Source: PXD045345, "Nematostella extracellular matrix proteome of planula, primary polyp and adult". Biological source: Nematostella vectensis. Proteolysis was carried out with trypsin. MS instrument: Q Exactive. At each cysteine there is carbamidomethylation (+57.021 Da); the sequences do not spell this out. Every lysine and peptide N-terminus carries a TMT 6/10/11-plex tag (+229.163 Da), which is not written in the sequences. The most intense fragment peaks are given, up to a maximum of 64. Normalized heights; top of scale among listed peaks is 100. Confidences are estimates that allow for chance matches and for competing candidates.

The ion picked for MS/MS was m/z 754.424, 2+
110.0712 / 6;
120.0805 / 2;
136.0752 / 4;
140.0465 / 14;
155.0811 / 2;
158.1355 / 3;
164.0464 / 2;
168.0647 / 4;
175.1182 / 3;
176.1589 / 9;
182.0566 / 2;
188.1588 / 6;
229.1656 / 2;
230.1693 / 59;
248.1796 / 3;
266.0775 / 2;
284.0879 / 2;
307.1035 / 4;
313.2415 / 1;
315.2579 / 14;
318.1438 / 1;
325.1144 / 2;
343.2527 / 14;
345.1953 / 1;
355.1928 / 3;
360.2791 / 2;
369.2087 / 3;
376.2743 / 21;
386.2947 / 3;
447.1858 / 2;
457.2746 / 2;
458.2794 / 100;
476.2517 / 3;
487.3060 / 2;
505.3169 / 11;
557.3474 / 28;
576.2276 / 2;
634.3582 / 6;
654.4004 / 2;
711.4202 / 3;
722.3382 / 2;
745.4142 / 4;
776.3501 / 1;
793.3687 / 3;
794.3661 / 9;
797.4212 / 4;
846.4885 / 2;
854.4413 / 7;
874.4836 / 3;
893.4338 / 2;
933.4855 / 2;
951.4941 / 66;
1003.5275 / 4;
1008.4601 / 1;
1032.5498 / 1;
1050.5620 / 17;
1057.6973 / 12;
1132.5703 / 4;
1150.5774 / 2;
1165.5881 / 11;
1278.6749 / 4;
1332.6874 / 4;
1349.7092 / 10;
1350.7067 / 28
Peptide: IDVPGYEEK, 99%
Bond coverage: 8 of 8 | Species: Nematostella vectensis | Measured neutral mass: 1506.833 Da | Order not shown by the fragments: none
Matched peaks:
136.0752 immonium Y
155.0811 internal PG
230.1693 tag ion
315.2579 a1
318.1438 internal PGY
343.2527 b1
376.2743 y1
447.1858 internal PGYE
458.2794 b2
476.2517 y6^2
487.3060 y2-18
505.3169 y2
557.3474 b3
576.2276 internal PGYEE
634.3582 y3
654.4004 b4
711.4202 b5
745.4142 p-18^2
797.4212 y4
846.4885 a6
854.4413 y5
874.4836 b6
933.4855 y6-18
951.4941 y6
1003.5275 b7
1032.5498 y7-18
1050.5620 y7
1132.5703 b8
1165.5881 y8